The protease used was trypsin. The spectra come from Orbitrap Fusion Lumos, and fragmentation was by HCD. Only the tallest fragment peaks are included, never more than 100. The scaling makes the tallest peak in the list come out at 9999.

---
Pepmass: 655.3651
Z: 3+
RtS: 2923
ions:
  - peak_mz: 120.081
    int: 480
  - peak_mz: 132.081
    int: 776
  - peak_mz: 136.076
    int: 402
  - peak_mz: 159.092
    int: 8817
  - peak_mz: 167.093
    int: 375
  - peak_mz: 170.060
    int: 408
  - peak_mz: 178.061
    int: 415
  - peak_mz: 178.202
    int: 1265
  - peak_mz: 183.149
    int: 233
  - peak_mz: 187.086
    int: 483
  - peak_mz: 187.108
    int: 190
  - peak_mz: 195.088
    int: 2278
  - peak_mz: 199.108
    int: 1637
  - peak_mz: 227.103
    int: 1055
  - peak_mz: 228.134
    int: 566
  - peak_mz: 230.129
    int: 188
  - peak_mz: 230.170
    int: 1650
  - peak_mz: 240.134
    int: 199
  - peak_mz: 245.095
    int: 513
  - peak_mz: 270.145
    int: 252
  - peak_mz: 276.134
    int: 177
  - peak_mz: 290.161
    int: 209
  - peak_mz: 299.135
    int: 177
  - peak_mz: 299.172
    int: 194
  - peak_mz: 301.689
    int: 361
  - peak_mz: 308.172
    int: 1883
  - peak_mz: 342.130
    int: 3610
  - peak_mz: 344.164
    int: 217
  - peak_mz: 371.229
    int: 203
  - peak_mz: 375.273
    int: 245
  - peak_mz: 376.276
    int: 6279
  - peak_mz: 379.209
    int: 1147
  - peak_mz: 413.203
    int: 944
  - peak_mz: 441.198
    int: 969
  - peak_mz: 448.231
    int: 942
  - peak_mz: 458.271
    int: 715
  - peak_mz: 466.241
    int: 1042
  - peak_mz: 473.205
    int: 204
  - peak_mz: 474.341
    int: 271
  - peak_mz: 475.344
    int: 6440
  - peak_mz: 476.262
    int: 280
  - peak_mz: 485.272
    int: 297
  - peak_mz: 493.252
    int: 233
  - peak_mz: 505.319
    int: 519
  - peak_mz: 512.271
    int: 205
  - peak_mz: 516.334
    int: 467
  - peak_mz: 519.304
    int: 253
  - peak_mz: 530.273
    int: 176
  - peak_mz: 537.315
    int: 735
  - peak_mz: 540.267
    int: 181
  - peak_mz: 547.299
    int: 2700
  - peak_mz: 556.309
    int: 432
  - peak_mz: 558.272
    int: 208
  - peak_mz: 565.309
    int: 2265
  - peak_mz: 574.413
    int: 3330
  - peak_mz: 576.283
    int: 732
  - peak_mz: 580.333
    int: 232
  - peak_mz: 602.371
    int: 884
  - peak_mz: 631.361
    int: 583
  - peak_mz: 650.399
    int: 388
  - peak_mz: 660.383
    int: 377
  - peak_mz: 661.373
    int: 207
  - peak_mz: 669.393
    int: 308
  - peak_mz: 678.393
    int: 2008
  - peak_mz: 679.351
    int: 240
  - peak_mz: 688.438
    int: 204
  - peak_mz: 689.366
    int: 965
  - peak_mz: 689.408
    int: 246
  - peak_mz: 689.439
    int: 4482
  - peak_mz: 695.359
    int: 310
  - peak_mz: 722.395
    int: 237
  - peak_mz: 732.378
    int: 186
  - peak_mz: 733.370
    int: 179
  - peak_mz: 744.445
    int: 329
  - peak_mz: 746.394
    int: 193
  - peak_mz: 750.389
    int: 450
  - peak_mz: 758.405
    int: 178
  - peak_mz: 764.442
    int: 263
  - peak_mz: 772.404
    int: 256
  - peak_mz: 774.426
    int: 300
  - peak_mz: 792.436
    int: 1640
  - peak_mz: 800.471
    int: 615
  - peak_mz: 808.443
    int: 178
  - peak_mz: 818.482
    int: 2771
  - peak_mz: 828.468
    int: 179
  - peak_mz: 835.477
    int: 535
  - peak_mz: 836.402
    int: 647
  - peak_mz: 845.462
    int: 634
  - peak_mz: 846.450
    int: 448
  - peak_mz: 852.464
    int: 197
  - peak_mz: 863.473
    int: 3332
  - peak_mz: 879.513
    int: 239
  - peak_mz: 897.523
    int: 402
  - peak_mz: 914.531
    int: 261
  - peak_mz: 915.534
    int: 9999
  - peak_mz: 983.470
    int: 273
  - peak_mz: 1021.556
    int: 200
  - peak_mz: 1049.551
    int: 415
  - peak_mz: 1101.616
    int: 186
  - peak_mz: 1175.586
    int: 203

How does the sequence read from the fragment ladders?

Neutral mass 1963.073 Da (precursor m/z 655.3651, 3+).

Starting from water plus a proton (19.018), the y series reads from the C-terminus:
y1 376.276: +357.258 = K(+229.16)
y2 475.344: +99.068 = V
y3 574.413: +99.069 = V
y4 689.439: +115.026 = D
y5 818.482: +129.043 = E
y6 915.534: +97.052 = P
y7 1101.616: +186.082 = W
Gap between the last y ion and the whole peptide (MH+): 862.46 = an unresolved gap

For the b series, read from the N-terminus and start from a proton (1.007):
b2 195.088: +194.081 = perhaps G + H (order unknown)
b3 308.172: +113.084 = L/I
b4 379.209: +71.037 = A
b5 466.241: +87.032 = S
b6 565.309: +99.068 = V
b7 678.393: +113.084 = L/I
b8 792.436: +114.043 = N
b9 863.473: +71.037 = A
b10 1049.551: +186.078 = W

That gives {194.081}LASVLNAWPEDVVK[TMT6plex]; these steps do not settle the rest. Any L could be I.

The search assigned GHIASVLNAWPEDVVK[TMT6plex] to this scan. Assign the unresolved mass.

- GH: calculated 194.080, observed 194.081
Calculated mass 1963.073 Da; observed 1963.073 Da.

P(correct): 99%
Explained peaks: 915.53 (y6), 159.09 (immonium W), 475.34 (y2), 376.28 (y1), 689.44 (y4), 342.13 (int(PED)), 863.47 (b9), 574.41 (y3), 818.48 (y5), 547.30 (b6-H2O), 195.09 (b2), 565.31 (b6), 678.39 (b7), 308.17 (b3), 230.17 (cleaved tag), 792.44 (b8), 199.11 (int(PE-CO)), 379.21 (b4), 227.10 (int(PE)), 466.24 (b5), 441.20 (int(PEDV)), 448.23 (b5-H2O), 537.32 (a6), 458.27 (y6++), 845.46 (b9-H2O), 800.47 (y5-H2O), 228.13 (int(LN)), 835.48 (a9), 846.45 (b9-NH3), 1049.55 (b10), 897.52 (y6-H2O), 650.40 (a7), 660.38 (b7-H2O), 167.09 (a2), 774.43 (b8-H2O), 764.44 (a8), 290.16 (b3-H2O), 371.23 (int(IASV)), 1021.56 (a10), 299.17 (int(LNA)), 187.11 (int(SV)), 1101.62 (y7), 540.27 (int(PEDVV))